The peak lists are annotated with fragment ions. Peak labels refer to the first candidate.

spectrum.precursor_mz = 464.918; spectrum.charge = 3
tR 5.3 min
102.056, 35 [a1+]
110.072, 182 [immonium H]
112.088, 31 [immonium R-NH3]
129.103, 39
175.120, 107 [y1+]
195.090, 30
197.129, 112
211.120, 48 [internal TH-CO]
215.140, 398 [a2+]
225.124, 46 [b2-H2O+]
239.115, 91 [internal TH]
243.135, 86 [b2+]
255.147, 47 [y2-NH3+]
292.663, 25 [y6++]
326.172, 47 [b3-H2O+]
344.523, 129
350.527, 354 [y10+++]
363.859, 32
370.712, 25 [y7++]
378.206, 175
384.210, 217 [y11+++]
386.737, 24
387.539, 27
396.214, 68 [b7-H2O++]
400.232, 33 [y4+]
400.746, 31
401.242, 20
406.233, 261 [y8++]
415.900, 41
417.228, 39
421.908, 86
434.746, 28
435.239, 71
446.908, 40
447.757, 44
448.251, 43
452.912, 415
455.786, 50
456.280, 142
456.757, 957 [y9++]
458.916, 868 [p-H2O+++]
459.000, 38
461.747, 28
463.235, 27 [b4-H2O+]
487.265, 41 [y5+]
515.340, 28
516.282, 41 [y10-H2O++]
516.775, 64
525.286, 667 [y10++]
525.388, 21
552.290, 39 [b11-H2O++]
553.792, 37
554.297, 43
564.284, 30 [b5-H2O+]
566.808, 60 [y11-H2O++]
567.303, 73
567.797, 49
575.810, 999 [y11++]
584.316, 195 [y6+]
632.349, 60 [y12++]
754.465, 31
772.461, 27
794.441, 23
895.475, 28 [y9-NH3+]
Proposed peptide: ELTHTARPSGAPR
Estimated probability: 99%
Mods: none
Cleavages seen: 10 of 12
From protein: Carbon monoxide dehydrogenase (DEACI_1305, A0A8S0WZ83)
Observed mass: 1391.732 Da
Residues the ladder does not order: G10-P12

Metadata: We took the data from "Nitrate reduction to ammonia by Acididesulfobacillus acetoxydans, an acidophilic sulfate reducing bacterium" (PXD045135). The analysed material came from Acididesulfobacillus acetoxydans. Sample conditions: strain: DSM 29876; material: cells; medium: anoxic basal medium with glycerol and yeast extract; time: mid-exponential phase; treatment: sulfate as electron acceptor (20 mM sulfate). Protease: trypsin. Instrument: Orbitrap Exploris 480 (fragmentation by HCD).